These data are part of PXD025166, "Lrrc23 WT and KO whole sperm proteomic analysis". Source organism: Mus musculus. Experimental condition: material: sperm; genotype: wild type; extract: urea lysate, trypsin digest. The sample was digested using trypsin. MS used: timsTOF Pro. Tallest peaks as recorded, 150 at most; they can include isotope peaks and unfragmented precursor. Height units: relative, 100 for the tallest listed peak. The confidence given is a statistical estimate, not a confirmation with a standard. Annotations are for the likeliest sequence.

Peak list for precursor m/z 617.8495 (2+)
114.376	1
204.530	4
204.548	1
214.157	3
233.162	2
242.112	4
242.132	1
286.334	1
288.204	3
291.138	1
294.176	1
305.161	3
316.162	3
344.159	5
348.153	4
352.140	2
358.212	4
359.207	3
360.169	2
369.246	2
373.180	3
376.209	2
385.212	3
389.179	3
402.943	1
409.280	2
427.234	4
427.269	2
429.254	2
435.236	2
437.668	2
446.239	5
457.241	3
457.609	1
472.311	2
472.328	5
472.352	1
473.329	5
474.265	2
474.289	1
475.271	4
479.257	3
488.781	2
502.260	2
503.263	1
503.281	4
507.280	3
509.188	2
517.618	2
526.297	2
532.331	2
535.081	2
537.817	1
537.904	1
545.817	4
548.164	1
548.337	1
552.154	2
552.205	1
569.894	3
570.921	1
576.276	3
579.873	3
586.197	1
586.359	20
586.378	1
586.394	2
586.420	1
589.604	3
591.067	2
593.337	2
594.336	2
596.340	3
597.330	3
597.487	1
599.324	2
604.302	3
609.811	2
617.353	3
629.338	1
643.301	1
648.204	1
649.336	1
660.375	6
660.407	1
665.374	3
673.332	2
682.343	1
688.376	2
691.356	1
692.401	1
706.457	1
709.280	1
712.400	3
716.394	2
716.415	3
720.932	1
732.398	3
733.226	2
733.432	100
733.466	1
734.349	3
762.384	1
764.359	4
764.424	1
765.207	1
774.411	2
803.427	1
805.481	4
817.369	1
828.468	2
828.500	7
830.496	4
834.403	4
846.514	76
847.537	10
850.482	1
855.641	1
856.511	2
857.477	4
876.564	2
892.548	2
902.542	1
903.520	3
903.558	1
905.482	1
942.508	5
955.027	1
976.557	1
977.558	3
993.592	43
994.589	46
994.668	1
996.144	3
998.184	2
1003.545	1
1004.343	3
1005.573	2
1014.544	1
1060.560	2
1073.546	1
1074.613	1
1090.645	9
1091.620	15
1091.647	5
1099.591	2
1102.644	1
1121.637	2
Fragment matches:
b2: 242.11
y2: 288.20
internal-PFI: 358.21
b3: 389.18
internal-IFNA: 446.24
y4: 472.33
a4: 474.27
y8-NH3^2: 488.78
b4: 502.26
b4 iso1: 503.26
y9^2: 545.82
y5: 586.36
b5: 649.34
y6-NH3: 716.42
y6: 733.43
b7-NH3: 817.37
b7: 834.40
y7: 846.51
y8-NH3: 976.56
y8: 993.59
y8 iso1: 994.59
b9: 1060.56
y9: 1090.65
y9 iso1: 1091.65
Top hit: (cam)-SPFIFNAIIR
ID confidence: leaning